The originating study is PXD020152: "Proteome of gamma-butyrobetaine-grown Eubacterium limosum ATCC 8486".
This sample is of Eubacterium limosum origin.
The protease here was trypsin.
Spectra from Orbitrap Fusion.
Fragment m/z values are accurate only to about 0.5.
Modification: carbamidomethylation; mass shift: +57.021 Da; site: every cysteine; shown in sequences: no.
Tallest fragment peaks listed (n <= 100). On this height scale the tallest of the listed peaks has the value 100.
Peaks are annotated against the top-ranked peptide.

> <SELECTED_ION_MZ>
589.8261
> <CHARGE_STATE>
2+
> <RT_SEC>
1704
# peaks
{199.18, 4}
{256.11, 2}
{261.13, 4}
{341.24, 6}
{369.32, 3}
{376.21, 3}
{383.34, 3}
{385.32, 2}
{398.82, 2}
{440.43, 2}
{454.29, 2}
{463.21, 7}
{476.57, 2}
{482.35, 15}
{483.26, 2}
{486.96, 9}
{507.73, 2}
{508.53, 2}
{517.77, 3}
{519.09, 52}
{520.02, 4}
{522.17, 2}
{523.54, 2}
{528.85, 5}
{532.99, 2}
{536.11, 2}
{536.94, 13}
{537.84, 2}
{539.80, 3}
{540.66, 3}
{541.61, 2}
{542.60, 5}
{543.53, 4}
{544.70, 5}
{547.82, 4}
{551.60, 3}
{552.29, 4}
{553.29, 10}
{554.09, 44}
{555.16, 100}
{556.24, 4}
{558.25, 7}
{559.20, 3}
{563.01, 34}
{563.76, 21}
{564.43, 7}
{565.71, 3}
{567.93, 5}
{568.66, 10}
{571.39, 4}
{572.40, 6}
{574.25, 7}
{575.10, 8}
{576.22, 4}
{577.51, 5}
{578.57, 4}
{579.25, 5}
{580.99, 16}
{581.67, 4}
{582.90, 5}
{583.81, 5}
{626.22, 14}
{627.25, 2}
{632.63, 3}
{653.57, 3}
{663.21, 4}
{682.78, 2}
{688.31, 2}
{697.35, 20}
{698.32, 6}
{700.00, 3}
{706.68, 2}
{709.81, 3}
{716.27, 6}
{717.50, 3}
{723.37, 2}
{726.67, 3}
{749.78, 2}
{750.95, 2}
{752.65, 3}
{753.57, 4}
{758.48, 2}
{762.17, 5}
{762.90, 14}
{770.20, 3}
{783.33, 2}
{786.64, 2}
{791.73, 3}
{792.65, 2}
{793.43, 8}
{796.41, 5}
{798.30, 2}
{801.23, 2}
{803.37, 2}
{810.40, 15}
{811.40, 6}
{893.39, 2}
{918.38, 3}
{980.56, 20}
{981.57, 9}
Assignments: y2 +NK (261.13), y3 +D (376.21), y4 +S (463.21), y5 +Y (626.22), y6 +A (697.35), y7 +L (810.40), y9 +GL (980.56), b2 +VV (199.18), b4 +GL (369.32), b5 +L (482.35), b6 +A (553.29), b8 +YS (803.37), a4 (341.24), precursor-H2O²⁺ (580.99), b5 13C (483.26), y5 13C (627.25), y6 13C (698.32), y7 13C (811.40), y9 13C (981.57)
Sequence: VVGLLAYSDNK - secure, 99%
Molecular formula: C53H87N13O17
Calculated mass: 1177.6343 Da
Error: +2.8 ppm
Matched intensity: 23%
Cleavages seen: 7 of 10
Observed mass: 1177.638 Da